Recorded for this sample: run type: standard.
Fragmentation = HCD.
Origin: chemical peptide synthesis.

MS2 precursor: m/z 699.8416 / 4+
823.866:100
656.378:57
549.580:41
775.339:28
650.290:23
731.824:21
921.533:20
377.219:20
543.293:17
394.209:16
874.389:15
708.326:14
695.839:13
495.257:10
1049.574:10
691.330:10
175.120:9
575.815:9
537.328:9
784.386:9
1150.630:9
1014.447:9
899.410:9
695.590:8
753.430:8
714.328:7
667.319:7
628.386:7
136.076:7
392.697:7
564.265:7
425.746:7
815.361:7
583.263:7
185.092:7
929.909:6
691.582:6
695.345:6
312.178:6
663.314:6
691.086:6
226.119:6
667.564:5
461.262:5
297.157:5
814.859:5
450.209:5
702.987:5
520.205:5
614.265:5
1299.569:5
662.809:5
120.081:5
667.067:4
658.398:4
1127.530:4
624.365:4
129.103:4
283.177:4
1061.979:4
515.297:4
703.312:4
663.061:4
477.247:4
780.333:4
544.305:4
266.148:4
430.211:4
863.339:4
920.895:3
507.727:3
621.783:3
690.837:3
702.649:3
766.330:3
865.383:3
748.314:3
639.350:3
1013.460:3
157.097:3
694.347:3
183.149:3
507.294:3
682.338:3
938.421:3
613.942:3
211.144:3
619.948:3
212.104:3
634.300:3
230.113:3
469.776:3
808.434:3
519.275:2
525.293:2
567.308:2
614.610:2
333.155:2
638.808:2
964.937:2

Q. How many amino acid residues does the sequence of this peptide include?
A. Peptide length = 25 residues.

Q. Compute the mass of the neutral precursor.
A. Take the m/z, subtract 1.00728, multiply what remains by 4, and you get 2795.337 Da.

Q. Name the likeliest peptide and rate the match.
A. LPQGFLPPAQTPSYGDLDDC[Carbamidomethyl]SPKHR (95%)

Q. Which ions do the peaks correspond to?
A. y1 (175.120); y2 (312.178); y4 (537.328); y5 (624.365); y6 (784.386); y6++ (392.697); y7 (899.410); y7++ (450.209); y8 (1014.447); y8++ (507.727); y9 (1127.530); y9++ (564.265); y10++ (621.783); y11 (1299.569); y11++ (650.290); y12++ (731.824); y13++ (775.339); y14++ (823.866); y14+++ (549.580); y15++ (874.389); y15+++ (583.263); y16++ (938.421); y19+++ (714.328); b2 (211.144); b5 (543.293); b6 (656.378); b7 (753.430); b9 (921.533); b10 (1049.574); b11 (1150.630); y13-H2O++ (766.330); y14-H2O++ (814.859); y14-NH3++ (815.361); y15-H2O++ (865.383); y16-NH3++ (929.909); y17-H2O++ (964.937); y18-H2O++ (1013.460); y19-H2O++ (1061.979); b6-NH3 (639.350); a2 (183.149); a5 (515.297); a6 (628.386); precursor-H2O++++ (695.345); precursor-NH3++++ (695.590); internal-PS-CO (157.097); internal-PS (185.092); internal-QT-H2O (212.104); internal-PQ (226.119); internal-QT (230.113); internal-PPA (266.148); internal-PAQ (297.157); internal-QGF (333.155); internal-PPAQ (394.209); internal-PQGF (430.211); internal-PPAQT (495.257); internal-PSYGD (520.205); imm. F (120.081); imm. Y (136.076); precursor-NH3++++ isotope (695.839)

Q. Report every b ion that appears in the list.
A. b2, b5, b6, b7, b9, b10 and b11.

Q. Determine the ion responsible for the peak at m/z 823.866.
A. m/z 823.866, ion y14++, the last 14 residues (PSYGDLDDCSPKHR), charge 2+.

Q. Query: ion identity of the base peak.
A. You are looking at y14++ at m/z 823.866, which corresponds to the last 14 residues (PSYGDLDDCSPKHR), charge 2+.